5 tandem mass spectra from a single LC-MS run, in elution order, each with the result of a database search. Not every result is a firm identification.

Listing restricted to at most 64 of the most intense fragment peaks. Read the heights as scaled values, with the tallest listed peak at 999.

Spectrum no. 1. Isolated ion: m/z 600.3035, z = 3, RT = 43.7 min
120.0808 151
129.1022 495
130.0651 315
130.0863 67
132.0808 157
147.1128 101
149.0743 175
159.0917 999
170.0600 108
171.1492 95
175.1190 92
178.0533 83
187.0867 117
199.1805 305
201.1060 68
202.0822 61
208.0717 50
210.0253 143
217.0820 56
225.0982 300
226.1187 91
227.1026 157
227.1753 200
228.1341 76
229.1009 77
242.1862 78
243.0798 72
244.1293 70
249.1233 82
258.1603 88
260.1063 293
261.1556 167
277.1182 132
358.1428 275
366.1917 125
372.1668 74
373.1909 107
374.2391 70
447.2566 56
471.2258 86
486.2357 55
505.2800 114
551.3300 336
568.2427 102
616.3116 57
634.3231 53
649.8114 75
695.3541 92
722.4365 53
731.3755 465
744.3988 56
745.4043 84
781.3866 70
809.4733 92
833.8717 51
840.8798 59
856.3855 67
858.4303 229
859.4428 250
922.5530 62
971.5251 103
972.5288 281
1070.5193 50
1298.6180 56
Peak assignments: 147.11: y1 | 261.16: y2 | 374.24: y3 | 505.28: y4 | 634.32: y5 | 731.38: y6 | 366.19: y6^2 | 1070.52: y9 | 1298.62: y11 | 649.81: y11^2 | 260.11: b2 | 373.19: b3 | 129.10: y1-H2O | 130.09: y1-NH3 | 244.13: y2-NH3 | 616.31: y5-H2O | 243.08: b2-NH3 | 358.14: int(PME) | 471.23: int(PMEI) | 486.24: int(KPME) | 568.24: int(PMEIN[Ammonia-loss])
Top candidate: MQLKPMEIN[Ammonia-loss]PEMLNK [more likely than not, 75%]

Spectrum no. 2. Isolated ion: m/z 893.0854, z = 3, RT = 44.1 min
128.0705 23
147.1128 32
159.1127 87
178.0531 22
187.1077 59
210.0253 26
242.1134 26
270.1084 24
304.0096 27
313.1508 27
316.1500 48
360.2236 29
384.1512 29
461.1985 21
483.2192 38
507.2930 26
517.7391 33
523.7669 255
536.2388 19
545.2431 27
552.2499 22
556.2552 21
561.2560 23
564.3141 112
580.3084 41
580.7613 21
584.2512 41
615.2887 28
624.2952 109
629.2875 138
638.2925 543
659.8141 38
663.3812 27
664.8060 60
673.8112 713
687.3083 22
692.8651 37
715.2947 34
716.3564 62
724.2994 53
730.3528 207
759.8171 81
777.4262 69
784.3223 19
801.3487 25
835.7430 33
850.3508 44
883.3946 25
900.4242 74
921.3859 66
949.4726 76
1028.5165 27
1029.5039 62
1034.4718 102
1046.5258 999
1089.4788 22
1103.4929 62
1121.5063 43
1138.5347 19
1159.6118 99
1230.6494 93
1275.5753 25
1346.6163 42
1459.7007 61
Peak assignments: no ion series assigned
Top candidate: none found

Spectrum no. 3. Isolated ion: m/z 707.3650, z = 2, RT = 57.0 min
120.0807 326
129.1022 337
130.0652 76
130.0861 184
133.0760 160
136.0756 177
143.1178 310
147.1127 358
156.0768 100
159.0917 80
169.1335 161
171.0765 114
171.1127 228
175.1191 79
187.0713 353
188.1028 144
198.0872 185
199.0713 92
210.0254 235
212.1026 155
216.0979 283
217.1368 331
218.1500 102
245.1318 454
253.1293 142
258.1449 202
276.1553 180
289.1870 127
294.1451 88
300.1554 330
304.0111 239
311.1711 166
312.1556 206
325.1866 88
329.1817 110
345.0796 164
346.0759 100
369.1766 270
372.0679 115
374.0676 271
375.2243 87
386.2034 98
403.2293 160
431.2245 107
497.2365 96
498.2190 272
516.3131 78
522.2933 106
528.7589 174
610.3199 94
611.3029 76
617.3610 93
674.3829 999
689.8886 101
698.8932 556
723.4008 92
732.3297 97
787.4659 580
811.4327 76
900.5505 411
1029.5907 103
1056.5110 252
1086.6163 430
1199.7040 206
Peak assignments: 156.08: y1 | 253.13: y2 | 732.33: y6 | 1056.51: y9 | 528.76: y9^2 | 245.13: b2 | 217.14: a2 | 136.08: immonium Y
Top candidate: LMIPNITQYSPH [more likely than not, 70%]

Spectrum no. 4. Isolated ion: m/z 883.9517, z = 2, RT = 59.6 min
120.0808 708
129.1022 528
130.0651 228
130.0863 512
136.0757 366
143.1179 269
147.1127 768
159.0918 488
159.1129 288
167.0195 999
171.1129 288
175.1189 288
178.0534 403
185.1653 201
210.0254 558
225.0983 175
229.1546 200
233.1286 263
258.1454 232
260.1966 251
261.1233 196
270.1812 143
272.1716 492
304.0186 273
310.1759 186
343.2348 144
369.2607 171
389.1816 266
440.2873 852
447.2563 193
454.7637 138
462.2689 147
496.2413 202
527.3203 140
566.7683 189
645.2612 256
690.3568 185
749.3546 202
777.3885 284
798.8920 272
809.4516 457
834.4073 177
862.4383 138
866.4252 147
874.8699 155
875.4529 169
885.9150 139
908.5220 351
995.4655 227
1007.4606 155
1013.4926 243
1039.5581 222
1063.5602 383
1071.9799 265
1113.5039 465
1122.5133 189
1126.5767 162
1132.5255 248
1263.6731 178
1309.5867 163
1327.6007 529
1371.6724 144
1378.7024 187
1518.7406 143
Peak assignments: no ion series assigned
Top candidate: no peptide assigned

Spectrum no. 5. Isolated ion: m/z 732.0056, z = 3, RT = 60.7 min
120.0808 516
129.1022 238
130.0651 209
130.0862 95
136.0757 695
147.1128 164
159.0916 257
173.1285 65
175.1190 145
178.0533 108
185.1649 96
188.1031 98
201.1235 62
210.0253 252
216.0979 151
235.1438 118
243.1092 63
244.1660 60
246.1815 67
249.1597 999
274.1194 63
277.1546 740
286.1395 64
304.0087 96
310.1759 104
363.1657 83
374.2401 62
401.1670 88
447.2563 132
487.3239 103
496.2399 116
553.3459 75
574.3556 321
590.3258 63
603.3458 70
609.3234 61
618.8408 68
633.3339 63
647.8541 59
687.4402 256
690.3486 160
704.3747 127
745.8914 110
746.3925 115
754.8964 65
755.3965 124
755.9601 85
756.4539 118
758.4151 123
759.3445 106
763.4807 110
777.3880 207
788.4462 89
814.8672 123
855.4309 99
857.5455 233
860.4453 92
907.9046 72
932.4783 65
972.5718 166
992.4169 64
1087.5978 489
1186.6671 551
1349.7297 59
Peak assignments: 175.12: y1 | 603.35: y5 | 855.43: y7 | 216.10: b2 | 363.17: b3 | 188.10: a2 | 120.08: immonium F | 159.09: immonium W
Top candidate: NTFWQGDIDNFHDDVTLR isolated at M+1 [less likely, 35%]; else NTFWQGDIDN[Deamidated]FHDDVTLR [less likely, 15%]
A deamidated peptide is hard to tell from a heavier isotope of the unmodified one.

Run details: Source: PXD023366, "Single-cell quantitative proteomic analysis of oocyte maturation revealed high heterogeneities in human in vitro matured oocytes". organism=Homo sapiens. Single-cell label-free proteomics compared human oocytes at the germinal vesicle (immature) stage with metaphase II oocytes matured in vitro or in vivo, to describe protein changes during maturation and heterogeneity of in vitro matured oocytes. Several oocytes were often taken from the same donor. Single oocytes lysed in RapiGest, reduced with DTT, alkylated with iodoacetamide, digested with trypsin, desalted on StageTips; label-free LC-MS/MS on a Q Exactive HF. Recorded for this sample: material: oocyte (single cell); time: metaphase II; treatment: in vitro maturation. Protease for the digest: trypsin. Recorded with HCD fragmentation (instrument: Q Exactive HF).